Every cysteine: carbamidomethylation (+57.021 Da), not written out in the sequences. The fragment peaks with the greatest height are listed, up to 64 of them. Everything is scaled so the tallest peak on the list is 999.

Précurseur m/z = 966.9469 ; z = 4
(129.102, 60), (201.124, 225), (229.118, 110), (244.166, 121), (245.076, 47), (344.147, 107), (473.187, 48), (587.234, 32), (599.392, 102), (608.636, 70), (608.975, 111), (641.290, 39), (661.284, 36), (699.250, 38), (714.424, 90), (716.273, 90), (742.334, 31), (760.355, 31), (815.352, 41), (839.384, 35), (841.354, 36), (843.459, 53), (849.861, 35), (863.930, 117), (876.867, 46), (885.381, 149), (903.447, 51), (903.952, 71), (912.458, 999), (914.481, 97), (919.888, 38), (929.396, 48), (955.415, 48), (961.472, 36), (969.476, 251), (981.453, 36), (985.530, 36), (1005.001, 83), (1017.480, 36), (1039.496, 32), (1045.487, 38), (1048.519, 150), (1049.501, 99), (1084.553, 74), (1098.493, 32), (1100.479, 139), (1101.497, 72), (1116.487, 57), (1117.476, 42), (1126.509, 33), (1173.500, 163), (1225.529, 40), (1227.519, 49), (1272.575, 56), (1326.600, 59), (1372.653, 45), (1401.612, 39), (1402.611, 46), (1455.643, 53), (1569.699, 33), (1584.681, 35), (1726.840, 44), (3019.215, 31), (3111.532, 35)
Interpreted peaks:
912.46,y18 2+
969.48,y19 2+
201.12,a2
1048.52,y21 2+
885.38,b15 2+
1100.48,b9
244.17,y2
863.93,y17 2+
608.98,y18 3+ iso1
229.12,b2
344.15,b3
599.39,y6
914.48,y9
714.42,y7
716.27,b6
1005.00,y20 2+
903.95,y18-NH3 2+
608.64,y18 3+
129.10,y1-H2O
1326.60,b11
1455.64,b12
843.46,y8
903.45,y18-H2O 2+
955.42,b17-H2O 2+
473.19,b4
245.08,internal DE
876.87,b15-NH3 2+
1372.65,y13
1726.84,y17
815.35,b7
699.25,b6-NH3
919.89,b16-H2O 2+
841.35,b14-NH3 2+
1017.48,y29 3+
985.53,y10
849.86,b14 2+
1584.68,b13
587.23,b5
1039.50,y21-H2O 2+
Rank 1: DLDENEVERPEEENASANPPSGIEEEAAEN[Deamidated]GVAKPK
ID confidence: 0.98
Modifications: deamidation on N30
Chemical formula: C159H250N44O68
Mass error: +3.3 ppm
Intensity explained: 76%
Bonds covered: 23 of 35
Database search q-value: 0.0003
Protein: Pre-mRNA 3'-end-processing factor FIP1 (Fip1l1, Q9D824)
Position in protein: 41-76
Taxon: Mus musculus

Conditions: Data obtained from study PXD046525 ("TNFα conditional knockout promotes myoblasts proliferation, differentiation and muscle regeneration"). Sampled organism(s): Mus musculus. The study asks how loss of TNFα in muscle affects myoblast differentiation and which proteins in the TNFα pathway change. Primary myoblasts from floxed control and TNFα conditional knockout mice were differentiated for 2 days, and their nuclear and cytoplasmic proteins were profiled separately. Recorded for this sample: material: primary myoblasts; genotype: floxed control (Tnf flox); time: 2 days differentiation; extract: nuclear protein fraction. The protease here was trypsin. Fragment spectra were generated by HCD and measured on Orbitrap Exploris 480.